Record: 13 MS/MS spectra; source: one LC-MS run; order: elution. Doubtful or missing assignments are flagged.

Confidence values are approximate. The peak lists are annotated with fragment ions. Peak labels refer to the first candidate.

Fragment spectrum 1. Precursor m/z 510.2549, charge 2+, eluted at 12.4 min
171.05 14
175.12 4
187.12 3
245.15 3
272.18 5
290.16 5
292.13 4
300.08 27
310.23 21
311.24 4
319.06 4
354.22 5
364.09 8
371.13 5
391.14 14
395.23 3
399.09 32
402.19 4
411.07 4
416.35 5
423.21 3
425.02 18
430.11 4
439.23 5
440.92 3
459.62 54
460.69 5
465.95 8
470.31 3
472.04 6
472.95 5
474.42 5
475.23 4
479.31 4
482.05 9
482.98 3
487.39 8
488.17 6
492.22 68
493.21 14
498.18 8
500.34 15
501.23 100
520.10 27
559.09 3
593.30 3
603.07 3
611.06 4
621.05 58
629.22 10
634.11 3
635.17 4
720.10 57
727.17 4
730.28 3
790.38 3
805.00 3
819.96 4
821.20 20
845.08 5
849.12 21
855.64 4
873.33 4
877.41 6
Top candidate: none found

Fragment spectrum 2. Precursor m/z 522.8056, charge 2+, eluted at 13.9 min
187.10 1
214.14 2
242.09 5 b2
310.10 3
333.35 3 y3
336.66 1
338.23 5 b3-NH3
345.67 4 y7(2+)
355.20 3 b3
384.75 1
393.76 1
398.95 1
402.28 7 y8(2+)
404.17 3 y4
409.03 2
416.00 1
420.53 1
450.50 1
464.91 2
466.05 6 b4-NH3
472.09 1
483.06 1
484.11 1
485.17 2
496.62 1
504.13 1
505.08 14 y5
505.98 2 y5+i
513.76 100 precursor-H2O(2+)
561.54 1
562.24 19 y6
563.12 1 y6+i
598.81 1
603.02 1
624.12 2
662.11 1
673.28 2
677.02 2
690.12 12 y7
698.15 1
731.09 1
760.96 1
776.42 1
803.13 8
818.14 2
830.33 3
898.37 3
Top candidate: QIIQGTASVK (probable, 95%)
Modifications: none | Monoisotopic mass: 1043.5975 Da | Explained intensity: 77% | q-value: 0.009

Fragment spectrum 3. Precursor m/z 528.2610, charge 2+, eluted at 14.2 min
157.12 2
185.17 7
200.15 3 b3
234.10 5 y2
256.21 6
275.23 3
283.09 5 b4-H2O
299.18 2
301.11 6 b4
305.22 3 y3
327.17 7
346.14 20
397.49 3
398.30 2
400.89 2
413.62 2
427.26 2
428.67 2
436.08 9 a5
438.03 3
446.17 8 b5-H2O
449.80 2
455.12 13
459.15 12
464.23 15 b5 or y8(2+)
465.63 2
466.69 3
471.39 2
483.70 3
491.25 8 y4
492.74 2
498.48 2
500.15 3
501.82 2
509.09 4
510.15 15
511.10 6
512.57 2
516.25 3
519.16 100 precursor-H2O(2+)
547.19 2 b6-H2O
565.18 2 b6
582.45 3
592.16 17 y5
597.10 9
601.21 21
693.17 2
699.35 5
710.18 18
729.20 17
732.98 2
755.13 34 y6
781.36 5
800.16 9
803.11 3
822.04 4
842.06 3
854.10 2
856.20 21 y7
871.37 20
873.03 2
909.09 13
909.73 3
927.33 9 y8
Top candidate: AGATYTWASK (probable, 90%)
Modifications: none | Monoisotopic mass: 1054.5084 Da | Explained intensity: 47%

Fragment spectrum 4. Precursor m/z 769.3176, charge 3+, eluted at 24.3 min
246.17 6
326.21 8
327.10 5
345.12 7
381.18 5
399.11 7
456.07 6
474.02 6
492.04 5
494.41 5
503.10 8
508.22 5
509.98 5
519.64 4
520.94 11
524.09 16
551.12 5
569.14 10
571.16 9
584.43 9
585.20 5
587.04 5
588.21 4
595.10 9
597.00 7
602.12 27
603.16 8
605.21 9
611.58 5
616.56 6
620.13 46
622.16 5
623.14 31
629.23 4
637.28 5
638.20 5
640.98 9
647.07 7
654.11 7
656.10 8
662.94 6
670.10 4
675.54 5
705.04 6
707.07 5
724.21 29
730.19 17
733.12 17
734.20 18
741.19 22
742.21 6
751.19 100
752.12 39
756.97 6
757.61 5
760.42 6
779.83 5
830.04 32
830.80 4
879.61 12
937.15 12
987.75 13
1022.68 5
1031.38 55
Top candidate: no confident match

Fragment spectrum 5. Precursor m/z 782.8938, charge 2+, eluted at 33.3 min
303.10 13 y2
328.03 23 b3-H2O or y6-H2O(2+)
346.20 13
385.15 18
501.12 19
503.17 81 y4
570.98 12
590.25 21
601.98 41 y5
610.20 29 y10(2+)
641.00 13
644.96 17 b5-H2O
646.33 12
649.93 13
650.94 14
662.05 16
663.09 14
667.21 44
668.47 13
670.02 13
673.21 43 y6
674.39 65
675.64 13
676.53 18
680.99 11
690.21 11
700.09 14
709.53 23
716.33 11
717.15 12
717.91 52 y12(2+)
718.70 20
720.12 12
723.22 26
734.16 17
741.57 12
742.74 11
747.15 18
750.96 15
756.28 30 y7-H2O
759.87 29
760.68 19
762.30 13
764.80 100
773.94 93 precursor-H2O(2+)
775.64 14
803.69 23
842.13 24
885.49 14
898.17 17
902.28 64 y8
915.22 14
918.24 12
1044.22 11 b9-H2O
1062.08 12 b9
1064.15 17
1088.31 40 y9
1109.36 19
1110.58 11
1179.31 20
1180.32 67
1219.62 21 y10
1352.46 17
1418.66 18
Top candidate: ESEMWQTAVTVRK (secure, 99%)
Modifications: none | Monoisotopic mass: 1563.7715 Da | Explained intensity: 37% | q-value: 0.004

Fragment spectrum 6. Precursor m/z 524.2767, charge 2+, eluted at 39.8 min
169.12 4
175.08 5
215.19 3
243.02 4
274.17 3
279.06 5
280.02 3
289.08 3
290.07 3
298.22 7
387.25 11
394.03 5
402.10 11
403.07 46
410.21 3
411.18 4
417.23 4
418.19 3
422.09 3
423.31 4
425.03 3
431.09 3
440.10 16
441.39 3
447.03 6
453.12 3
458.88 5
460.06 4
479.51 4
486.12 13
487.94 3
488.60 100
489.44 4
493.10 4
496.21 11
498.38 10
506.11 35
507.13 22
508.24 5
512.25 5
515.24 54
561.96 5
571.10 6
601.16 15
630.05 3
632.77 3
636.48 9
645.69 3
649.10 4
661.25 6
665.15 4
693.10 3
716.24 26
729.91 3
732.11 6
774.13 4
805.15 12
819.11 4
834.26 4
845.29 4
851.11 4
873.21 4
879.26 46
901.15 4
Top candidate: unassigned

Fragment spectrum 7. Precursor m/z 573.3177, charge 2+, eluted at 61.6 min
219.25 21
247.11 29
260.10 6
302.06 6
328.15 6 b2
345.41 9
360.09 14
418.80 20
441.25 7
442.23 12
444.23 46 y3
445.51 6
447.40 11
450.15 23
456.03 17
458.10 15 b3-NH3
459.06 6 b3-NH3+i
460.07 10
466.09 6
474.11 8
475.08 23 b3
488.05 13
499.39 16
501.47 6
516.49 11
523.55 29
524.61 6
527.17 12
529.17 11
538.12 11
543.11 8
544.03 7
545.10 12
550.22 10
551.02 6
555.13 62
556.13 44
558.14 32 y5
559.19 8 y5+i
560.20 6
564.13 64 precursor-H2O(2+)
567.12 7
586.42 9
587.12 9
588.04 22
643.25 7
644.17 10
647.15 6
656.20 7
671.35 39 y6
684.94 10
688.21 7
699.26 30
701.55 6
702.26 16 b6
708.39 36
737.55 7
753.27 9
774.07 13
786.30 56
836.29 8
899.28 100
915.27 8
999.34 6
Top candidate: VC(+125.05)FLGGRLR (outside chance, 35%)

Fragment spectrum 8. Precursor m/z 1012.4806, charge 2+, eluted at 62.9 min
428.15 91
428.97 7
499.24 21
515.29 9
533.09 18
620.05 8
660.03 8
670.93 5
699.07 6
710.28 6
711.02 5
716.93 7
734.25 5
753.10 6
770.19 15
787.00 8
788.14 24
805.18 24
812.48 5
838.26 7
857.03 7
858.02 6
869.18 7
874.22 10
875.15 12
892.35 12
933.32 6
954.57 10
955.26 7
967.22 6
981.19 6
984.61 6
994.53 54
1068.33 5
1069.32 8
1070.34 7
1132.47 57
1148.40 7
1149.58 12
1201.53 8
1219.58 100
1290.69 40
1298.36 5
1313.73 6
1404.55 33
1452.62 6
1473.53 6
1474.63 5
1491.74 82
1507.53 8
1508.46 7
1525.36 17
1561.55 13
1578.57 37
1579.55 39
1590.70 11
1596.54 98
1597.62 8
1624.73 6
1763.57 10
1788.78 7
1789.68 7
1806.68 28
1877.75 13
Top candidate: unknown

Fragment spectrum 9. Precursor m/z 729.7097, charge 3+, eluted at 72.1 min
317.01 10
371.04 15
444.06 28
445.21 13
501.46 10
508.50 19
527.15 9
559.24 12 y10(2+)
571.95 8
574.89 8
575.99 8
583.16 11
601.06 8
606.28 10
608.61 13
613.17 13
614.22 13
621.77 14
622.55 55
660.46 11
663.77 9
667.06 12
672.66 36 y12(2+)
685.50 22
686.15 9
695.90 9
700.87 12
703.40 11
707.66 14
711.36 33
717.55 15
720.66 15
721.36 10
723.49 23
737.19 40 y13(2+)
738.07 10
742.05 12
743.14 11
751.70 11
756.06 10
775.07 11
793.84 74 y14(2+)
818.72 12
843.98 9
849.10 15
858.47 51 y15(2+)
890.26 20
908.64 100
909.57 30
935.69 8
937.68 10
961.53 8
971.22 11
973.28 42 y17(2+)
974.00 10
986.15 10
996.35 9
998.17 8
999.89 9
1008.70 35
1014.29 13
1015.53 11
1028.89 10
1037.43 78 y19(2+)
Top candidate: LGAETELEQVTGIREEDGIK (secure, 98%)
Modifications: none | Monoisotopic mass: 2186.1067 Da | Explained intensity: 28% | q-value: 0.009

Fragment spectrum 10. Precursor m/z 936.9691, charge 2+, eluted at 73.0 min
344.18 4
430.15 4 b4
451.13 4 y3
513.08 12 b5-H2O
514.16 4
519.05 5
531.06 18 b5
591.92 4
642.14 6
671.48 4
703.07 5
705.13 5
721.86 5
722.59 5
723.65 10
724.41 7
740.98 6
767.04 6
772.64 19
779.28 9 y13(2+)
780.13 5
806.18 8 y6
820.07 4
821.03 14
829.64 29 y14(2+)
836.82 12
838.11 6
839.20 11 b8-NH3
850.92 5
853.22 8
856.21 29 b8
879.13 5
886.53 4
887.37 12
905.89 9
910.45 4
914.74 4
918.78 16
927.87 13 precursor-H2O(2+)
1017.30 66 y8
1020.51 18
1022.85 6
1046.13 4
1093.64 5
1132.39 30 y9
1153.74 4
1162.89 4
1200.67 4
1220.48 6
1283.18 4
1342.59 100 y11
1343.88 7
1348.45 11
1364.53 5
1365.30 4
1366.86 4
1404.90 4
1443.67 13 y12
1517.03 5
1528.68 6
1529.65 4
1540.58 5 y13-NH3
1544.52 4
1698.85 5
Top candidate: TITNTPIDPNPEELYR (secure, 99%)
Modifications: none | Monoisotopic mass: 1871.9265 Da | Explained intensity: 53% | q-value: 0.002

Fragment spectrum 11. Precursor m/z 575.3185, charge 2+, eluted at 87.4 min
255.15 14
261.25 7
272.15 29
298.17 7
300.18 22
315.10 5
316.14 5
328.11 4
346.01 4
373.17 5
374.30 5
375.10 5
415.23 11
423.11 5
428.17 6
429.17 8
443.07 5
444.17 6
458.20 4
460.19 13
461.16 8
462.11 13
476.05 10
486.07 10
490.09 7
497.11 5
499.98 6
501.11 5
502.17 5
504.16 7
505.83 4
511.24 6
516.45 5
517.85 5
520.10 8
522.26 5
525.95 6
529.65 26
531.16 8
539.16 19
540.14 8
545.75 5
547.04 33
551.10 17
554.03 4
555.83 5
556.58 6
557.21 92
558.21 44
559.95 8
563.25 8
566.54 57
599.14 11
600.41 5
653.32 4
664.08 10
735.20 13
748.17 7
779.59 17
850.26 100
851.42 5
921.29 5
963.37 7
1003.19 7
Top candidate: no confident match

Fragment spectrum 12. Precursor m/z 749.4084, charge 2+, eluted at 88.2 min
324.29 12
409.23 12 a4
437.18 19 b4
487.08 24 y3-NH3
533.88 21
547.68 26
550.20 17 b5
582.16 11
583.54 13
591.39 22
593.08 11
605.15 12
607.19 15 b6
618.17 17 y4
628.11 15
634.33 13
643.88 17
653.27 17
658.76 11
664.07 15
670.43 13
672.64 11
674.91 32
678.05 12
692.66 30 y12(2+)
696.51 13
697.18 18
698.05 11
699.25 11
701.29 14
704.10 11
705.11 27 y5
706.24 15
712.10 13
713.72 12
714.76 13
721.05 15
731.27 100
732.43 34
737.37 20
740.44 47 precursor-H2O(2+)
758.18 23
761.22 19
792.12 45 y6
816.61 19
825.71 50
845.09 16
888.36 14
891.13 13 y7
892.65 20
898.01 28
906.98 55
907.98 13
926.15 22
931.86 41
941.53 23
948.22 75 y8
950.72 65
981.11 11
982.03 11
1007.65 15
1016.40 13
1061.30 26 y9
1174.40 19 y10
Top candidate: IPILLGVSSNC(+125.05)TR (secure, 98%)
Modifications: N-ethylmaleimide on C11 | Monoisotopic mass: 1496.8021 Da | Explained intensity: 27% | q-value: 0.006

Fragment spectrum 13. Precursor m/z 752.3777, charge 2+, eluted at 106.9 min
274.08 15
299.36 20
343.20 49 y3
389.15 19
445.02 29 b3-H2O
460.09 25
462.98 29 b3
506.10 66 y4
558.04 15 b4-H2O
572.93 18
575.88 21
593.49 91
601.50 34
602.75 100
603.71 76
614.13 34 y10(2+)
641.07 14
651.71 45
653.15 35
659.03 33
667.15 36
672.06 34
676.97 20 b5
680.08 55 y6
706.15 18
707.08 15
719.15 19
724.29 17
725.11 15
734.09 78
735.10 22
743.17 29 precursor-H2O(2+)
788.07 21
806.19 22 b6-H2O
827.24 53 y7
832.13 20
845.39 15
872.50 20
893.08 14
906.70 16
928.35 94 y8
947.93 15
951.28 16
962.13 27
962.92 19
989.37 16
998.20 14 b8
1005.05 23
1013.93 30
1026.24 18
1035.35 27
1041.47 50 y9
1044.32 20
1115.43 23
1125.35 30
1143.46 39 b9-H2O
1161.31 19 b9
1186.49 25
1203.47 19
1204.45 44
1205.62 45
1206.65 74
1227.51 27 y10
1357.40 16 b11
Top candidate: EFWLTFSSYPVK (secure, 99%)
Modifications: none | Monoisotopic mass: 1502.7446 Da | Explained intensity: 32% | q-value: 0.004

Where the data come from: Proteolysis: trypsin. Data were collected with CID fragmentation on Orbitrap Fusion Lumos. The fragment scans are low resolution (about ±0.5 m/z).